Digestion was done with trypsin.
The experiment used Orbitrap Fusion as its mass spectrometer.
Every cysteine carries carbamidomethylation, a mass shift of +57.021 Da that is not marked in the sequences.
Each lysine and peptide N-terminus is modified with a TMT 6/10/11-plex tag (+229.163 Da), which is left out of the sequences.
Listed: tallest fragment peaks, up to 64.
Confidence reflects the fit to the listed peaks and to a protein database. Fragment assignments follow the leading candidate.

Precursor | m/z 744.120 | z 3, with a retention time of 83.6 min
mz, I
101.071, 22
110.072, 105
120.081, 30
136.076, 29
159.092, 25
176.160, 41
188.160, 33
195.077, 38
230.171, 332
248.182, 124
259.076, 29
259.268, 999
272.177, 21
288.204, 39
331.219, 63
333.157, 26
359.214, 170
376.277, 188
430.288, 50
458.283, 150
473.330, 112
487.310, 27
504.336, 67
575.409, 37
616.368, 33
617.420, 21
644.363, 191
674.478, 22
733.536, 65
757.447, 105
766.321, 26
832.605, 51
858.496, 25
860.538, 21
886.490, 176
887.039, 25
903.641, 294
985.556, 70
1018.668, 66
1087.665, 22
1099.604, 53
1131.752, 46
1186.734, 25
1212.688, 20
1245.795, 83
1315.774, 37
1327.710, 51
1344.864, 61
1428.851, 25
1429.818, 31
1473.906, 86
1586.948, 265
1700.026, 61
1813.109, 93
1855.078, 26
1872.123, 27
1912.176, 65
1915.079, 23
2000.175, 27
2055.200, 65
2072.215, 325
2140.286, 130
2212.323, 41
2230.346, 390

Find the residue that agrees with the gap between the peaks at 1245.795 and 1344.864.
With a residue mass of 99.068, valine (V) matches the gap of 99.069.

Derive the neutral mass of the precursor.
The neutral mass is 2229.338 Da, from (m/z − 1.00728) × 3.

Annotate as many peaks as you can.
y1 +K 376.277 | y2 +K 733.536 | y3 +V 832.605 | y4 +A 903.641 | y5 +D 1018.668 | y6 +L 1131.752 | y7 +N 1245.795 | y8 +V 1344.864 | y9 +E 1473.906 | y11++ +WI 887.039 | b1 +E 359.214 | b2 +V 458.283 | b3 +W 644.363 | b4 +I 757.447 | b5 +E 886.490 | b6 +V 985.556 | b7 +N 1099.604 | b8 +L 1212.688 | b9 +D 1327.710 | b12 +AVK 1855.078 | a1 331.219 | a2 430.288 | a3 616.368 | a5 858.496 | precursor 2230.346 | imm(W) 159.092 | whole tag 230.171

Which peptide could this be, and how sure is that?
1. EVWIEVNLDAVKK	0.99

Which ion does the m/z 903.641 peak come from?
You are looking at y4 at m/z 903.641, which corresponds to the last 4 residues (AVKK), charge 1+.

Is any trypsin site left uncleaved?
Missed cleavages: 1; C-terminal to K12.